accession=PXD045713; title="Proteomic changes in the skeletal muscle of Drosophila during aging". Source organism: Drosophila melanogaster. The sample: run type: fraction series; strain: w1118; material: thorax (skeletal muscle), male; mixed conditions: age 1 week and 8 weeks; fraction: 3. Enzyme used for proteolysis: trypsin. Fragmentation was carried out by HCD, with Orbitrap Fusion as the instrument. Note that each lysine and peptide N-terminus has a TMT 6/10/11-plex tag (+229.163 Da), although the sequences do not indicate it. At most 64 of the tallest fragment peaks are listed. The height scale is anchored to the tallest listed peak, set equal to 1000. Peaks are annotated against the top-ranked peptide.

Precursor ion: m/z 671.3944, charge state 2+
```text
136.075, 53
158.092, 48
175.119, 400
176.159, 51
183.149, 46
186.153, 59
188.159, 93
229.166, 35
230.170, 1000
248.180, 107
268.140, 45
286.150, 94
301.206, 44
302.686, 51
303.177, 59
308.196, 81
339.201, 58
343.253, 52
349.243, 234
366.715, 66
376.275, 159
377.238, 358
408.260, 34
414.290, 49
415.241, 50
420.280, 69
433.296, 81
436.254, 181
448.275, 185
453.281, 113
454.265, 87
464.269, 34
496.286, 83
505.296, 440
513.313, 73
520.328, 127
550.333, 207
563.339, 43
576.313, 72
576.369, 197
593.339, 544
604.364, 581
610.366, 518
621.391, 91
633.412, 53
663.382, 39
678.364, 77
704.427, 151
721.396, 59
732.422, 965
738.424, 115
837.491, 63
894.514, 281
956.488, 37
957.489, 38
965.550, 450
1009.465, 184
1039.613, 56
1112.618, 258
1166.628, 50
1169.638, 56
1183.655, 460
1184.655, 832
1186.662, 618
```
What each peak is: 175.119 y1 +R; 303.177 y2 +Q; 513.313 y4 +PL; 610.366 y5 +P; 738.424 y6 +Q; 837.491 y7 +V; 894.514 y8 +G; 965.550 y9 +A; 377.238 b1 +F; 448.275 b2 +A; 505.296 b3 +G; 604.364 b4 +V; 732.422 b5 +Q; 1039.613 b8 +PPL; 158.092 y1-NH3; 286.150 y2-NH3; 496.286 y4-NH3; 593.339 y5-NH3; 721.396 y6-NH3; 349.243 a1; 420.280 a2; 576.369 a4; 704.427 a5; 308.196 PPL internal; 339.201 PLQ internal; 436.254 QPPL internal; 230.170 cleaved tag
Possible identities:
1. FAGVQPPLQR	0.99
Mods: only the fixed ones
Formula: C59[13C]4H101N16[15N]O15
Theoretical neutral mass: 1340.7768 Da
Precursor mass error: -1.9 ppm
Explained intensity: 62%
Bonds covered: 8 of 9
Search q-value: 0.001
Species: Drosophila melanogaster
Measured neutral mass: 1340.774 Da